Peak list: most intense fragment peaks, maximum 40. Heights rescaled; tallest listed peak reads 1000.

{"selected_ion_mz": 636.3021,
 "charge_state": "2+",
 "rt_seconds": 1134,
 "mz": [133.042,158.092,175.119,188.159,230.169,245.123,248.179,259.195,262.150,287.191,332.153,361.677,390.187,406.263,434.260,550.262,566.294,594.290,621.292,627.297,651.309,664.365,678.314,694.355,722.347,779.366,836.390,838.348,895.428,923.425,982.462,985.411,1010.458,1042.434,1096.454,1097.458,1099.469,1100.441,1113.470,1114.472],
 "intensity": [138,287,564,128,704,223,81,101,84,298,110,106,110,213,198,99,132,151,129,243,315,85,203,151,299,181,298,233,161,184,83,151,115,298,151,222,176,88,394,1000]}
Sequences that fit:
1) [TMT6plex]-GFC[Carbamidomethyl]GAGGSSSR (confident)
Mass error: -2.4 ppm
Cleavages seen: 10 of 10
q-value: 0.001
Neutral mass: 1270.590 Da
Assigned peaks: 230.169 (whole tag); 175.119 (y1); 651.309 (b4); 722.347 (b5); 836.390 (b7); 287.191 (b1); 158.092 (y1-NH3); 627.297 (p-H2O^2); 838.348 (y9); 245.123 (y2-NH3); 406.263 (a2); 678.314 (y8); 434.260 (b2); 923.425 (b8); 779.366 (b6); 895.428 (a8); 694.355 (a5); 985.411 (y10); 594.290 (b3); 133.042 (C(cam) immonium); 566.294 (a3); 621.292 (y7); 1010.458 (b9); 332.153 (y3-NH3); 259.195 (a1); 550.262 (y6); 262.150 (y2); 982.462 (a9)

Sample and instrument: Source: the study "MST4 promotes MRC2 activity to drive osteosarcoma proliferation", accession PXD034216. Organism: Homo sapiens. The study examines how the kinase MST4 drives osteosarcoma cell proliferation. SaOS-2 osteosarcoma cells overexpressing MST4 were compared with empty-vector control cells (three dish replicates each) by TMT-labelled quantitative proteomics, with follow-up PRM validation and siRNA knockdown of candidate proteins. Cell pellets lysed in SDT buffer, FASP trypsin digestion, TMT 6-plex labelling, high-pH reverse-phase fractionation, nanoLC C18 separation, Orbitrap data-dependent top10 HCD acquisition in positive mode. Experimental condition: strain: SaOS-2; material: osteosarcoma cells; tmt mix: MST4 overexpression and empty vector control, three replicates each. The enzyme used for digestion was trypsin. Acquired on Orbitrap Fusion with HCD.